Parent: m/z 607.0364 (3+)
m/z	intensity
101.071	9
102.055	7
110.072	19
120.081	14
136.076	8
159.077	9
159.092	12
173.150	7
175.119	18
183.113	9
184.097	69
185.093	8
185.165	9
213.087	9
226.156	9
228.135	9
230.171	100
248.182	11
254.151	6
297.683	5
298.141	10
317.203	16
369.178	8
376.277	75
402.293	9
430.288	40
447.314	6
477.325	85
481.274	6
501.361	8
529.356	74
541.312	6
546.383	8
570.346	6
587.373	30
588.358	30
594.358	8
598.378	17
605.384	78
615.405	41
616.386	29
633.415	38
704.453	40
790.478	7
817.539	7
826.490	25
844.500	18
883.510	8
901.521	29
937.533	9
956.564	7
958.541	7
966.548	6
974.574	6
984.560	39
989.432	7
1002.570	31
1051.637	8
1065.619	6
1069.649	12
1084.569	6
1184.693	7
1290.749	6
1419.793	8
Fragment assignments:
- 376.277: y1 +K(tmt)
- 477.325: y2 +T
- 605.384: y3 +Q
- 704.453: y4 +V
- 817.539: y5 +L
- 1290.749: y9
- 317.203: b1 +(tmt)-S
- 430.288: b2 +L
- 529.356: b3 +V
- 616.386: b4 +S
- 844.500: b5 +K(succ)
- 901.521: b6 +G
- 1002.570: b7 +T
- 587.373: y3-H2O
- 588.358: y3-NH3
- 598.378: b4-H2O
- 826.490: b5-H2O
- 883.510: b6-H2O
- 984.560: b7-H2O
- 402.293: a2
- 501.361: a3
- 974.574: a7
- 159.077: int(GT)
- 228.135: int(VQ)
- 101.071: immonium Q
- 230.171: intact tag
Match: (tmt)-SLVSK(succ)GTLVQTK(tmt)
Match confidence: 0.90
Could also be: none found
Molecular formula: C75[13C]8H145N17[15N]2O25
Calculated monoisotopic mass: 1818.0868 Da
Error: +0.3 ppm
Intensity explained: 65%
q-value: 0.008

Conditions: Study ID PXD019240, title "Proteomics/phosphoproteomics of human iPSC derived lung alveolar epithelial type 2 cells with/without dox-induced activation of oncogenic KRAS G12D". Sample organism: Homo sapiens. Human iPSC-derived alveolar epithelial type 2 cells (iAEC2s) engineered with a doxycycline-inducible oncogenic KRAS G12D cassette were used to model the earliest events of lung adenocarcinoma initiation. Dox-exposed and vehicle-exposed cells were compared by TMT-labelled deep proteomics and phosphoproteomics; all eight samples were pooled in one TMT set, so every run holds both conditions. Experimental condition: strain: iPSC line with NKX2-1 GFP and SFTPC tdTomato reporters; material: iPSC-derived alveolar epithelial type 2 cells; genotype: doxycycline-inducible KRAS G12D in AAVS1; extract: whole proteome; tmt mix: doxycycline vs vehicle. enzyme=trypsin. The measurements were made on Q Exactive HF-X. Fragment m/z values are singly charged equivalents where a charge could be assigned, and as recorded otherwise.